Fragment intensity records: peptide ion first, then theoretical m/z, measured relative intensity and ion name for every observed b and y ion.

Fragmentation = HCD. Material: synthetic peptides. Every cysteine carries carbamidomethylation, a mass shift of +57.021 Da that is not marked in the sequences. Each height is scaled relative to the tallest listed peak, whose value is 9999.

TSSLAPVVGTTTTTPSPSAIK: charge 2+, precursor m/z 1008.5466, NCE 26
[147.113, 300][y1] [189.087, 200][b2] [260.197, 300][y2] [276.119, 700][b3] [331.234, 200][y3] [389.203, 1100][b4] [460.240, 3200][b5] [515.319, 800][y5] [557.293, 200][b6] [656.361, 1200][b7]
[680.870, 400][y14^2+] [699.404, 3401][y7] [755.430, 1100][b8] [778.930, 7597][y16^2+] [800.451, 1200][y8] [812.451, 500][b9] [814.449, 1200][y17^2+] [901.499, 1100][y9] [913.499, 200][b10] [914.507, 200][y19^2+]
[1002.547, 1400][y10] [1103.594, 1600][y11] [1204.642, 1400][y12] [1261.663, 7499][y13] [1360.732, 3000][y14] [1459.800, 400][y15] [1556.853, 9999][y16] [1627.890, 700][y17]

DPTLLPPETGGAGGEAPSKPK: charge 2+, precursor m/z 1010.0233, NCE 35
[147.113, 400][y1] [213.087, 900][b2] [244.166, 3000][y2] [314.135, 6801][b3] [372.261, 500][y3] [427.219, 5698][b4] [540.303, 4799][b5] [556.345, 1700][y5] [627.382, 1200][y6] [637.356, 300][b6]
[691.849, 1100][y15^2+] [740.376, 9999][y16^2+] [796.918, 200][y17^2+] [813.446, 400][y8] [870.468, 700][y9] [941.505, 200][y10] [998.527, 300][y11] [1055.548, 700][y12] [1156.596, 600][y13] [1285.638, 300][y14]
[1382.691, 900][y15] [1479.744, 4099][y16]

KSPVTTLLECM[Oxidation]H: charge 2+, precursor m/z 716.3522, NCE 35
[156.077, 9999][y1] [216.134, 2464][b2] [303.112, 2319][y2] [313.187, 290][b3] [412.255, 724][b4] [463.143, 4058][y3] [513.303, 724][b5] [592.185, 3768][y4] [608.789, 2029][y10^2+] [614.351, 290][b6]
[652.305, 290][y11^2+] [705.269, 4203][y5] [727.435, 724][b7] [818.354, 2174][y6] [840.519, 580][b8] [919.401, 2029][y7] [969.562, 435][b9] [1020.449, 4494][y8] [1119.517, 870][y9] [1129.592, 290][b10]
[1216.570, 1305][y10] [1303.602, 290][y11]

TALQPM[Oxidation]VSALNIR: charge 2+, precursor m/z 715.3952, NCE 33
[173.092, 4270][b2] [175.119, 899][y1] [286.176, 2810][b3] [288.203, 337][y2] [402.246, 449][y3] [414.235, 899][b4] [460.255, 337][y8^2+] [508.781, 5620][y9^2+] [515.330, 449][y4] [586.367, 787][y5]
[673.399, 3034][y6] [772.468, 1798][y7] [919.503, 562][y8] [1016.556, 9999][y9] [1144.614, 562][y10] [1257.698, 225][y11]

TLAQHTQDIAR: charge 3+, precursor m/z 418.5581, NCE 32
[175.119, 2800][y1] [215.139, 2900][b2] [246.156, 1400][y2] [276.150, 100][b5^2+] [286.176, 100][b3] [359.240, 5200][y3] [420.720, 9999][y7^2+] [474.267, 2500][y4] [484.749, 400][y8^2+] [520.268, 4199][y9^2+]
[551.294, 200][b5] [576.810, 1000][y10^2+] [602.326, 3999][y5] [703.373, 9198][y6] [840.432, 6098][y7] [968.491, 200][y8]

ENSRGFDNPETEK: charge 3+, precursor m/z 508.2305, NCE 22
[147.113, 625][y1] [244.093, 312][b2] [276.155, 208][y2] [302.153, 8539][y5^2+] [359.174, 1354][y6^2+] [377.203, 1354][y3] [403.675, 417][b7^2+] [416.688, 625][y7^2+] [460.696, 521][b8^2+] [487.226, 312][b4]
[490.222, 208][y8^2+] [506.246, 1666][y4] [509.223, 208][b9^2+] [596.783, 312][y10^2+] [603.298, 9999][y5] [640.299, 2291][y11^2+] [691.316, 208][b6] [697.321, 1042][y12^2+] [717.341, 2084][y6] [806.343, 625][b7]
[832.368, 1562][y7] [920.386, 729][b8]

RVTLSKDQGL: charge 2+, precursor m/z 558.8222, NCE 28
[132.102, 1200][y1] [189.123, 1600][y2] [256.177, 1600][b2] [317.182, 2800][y3] [357.224, 2099][b3] [400.735, 5000][b7^2+] [432.209, 1600][y4] [464.764, 9999][b8^2+] [470.309, 7299][b4] [493.275, 4399][b9^2+]
[557.341, 8300][b5] [560.304, 1200][y5] [647.336, 2099][y6] [685.436, 8398][b6] [760.420, 600][y7] [800.462, 9799][b7] [861.468, 1100][y8] [928.521, 700][b8] [960.536, 800][y9]

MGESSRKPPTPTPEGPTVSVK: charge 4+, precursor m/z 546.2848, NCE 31
[147.113, 3100][y1] [189.069, 1300][b2] [246.181, 800][y2] [315.695, 6801][y6^2+] [318.112, 700][b3] [333.213, 3798][y3] [344.205, 1300][y7^2+] [357.847, 200][b10^3+] [390.197, 900][b11^3+] [405.144, 200][b4]
[423.880, 1700][b12^3+] [432.282, 3100][y4] [437.216, 400][b8^2+] [456.231, 1000][b13^3+] [457.253, 8798][y9^2+] [499.245, 600][b14^3+] [518.252, 200][b15^3+] [533.329, 5200][y5] [536.266, 2800][b10^2+] [556.303, 1400][y11^2+]
[584.286, 400][b17^3+] [584.793, 1000][b11^2+] [617.309, 1300][b18^3+] [630.382, 5400][y6] [635.316, 8700][b12^2+] [648.277, 800][b6] [655.354, 400][y13^2+] [679.342, 500][b20^3+] [683.843, 700][b13^2+] [684.364, 3601][y20^3+]
[687.404, 9999][y7] [703.880, 300][y14^2+] [748.364, 2900][b14^2+] [776.372, 800][b7] [776.875, 3000][b15^2+] [816.446, 3000][y8] [875.925, 200][b17^2+] [913.499, 6801][y9] [1014.547, 200][y10] [1071.525, 400][b10]
[1111.599, 200][y11]